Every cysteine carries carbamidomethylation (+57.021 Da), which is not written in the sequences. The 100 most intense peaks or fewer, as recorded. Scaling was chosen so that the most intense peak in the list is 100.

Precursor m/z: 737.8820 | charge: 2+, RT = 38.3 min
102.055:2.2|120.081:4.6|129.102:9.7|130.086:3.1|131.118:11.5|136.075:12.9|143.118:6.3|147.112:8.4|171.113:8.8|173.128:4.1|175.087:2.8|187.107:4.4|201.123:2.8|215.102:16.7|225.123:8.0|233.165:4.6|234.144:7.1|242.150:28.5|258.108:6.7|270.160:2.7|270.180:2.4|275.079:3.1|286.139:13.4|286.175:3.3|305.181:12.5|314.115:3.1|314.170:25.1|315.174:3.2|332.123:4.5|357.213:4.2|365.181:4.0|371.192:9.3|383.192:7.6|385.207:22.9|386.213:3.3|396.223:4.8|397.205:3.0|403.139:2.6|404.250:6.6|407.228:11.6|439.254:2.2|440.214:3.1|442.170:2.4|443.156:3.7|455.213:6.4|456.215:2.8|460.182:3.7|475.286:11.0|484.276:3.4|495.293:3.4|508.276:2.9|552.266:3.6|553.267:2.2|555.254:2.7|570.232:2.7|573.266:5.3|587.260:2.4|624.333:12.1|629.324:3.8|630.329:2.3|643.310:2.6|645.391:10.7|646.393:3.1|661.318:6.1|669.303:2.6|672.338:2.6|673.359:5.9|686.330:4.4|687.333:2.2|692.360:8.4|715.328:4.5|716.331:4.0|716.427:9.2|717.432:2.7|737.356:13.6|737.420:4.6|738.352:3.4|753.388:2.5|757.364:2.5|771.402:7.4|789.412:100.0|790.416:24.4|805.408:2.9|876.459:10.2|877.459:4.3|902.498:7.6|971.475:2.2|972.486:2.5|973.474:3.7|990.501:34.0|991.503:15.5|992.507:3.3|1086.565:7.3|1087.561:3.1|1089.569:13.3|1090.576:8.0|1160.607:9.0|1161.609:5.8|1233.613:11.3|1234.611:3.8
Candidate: IQEW[+15.9949]IPPSTPYK, probable
PTMs: oxidation on W4; Precursor error: -0.6 ppm; Explained intensity: 41%; Bonds covered: 8 of 11; Protein: NADH dehydrogenase [ubiquinone] 1 alpha subcomplex subunit 12 (NDUFA12, Q9UI09); Species: Homo sapiens; Measured neutral mass: 1473.749 Da; Order taken from the database: I1-Q2, P7-S8, P10-Y11
Marked peaks:
102.06 Imm-E
129.10 y1-H2O+
130.09 y1-NH3+
136.08 Imm-Y
147.11 y1+
225.12 b2-NH3+
242.15 b2+
286.14 internal PST
371.19 b3+
383.19 internal PPST
407.23 y3+
442.17 internal QEW[+15.9949]-H2O
460.18 internal QEW[+15.9949]
508.28 y4+
555.25 b4-H2O+
573.27 b4+
643.31 internal PPSTPY
672.34 y11-H2O++
692.36 y6+
771.40 y7-H2O+
789.41 y7+
790.42 y7+ isotope
902.50 y8+
1086.57 y9-H2O+
1087.56 y9-H2O+ isotope
1233.61 y10+
1234.61 y10+ isotope

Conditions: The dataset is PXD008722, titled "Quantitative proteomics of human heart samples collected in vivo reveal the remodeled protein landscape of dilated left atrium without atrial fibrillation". Material from Homo sapiens was analysed. Recorded for this sample: material: right atrium biopsy; clinical group: mitral valve regurgitation; fraction: 1. Proteolysis: trypsin. MS2 spectra: HCD, acquired on Q Exactive.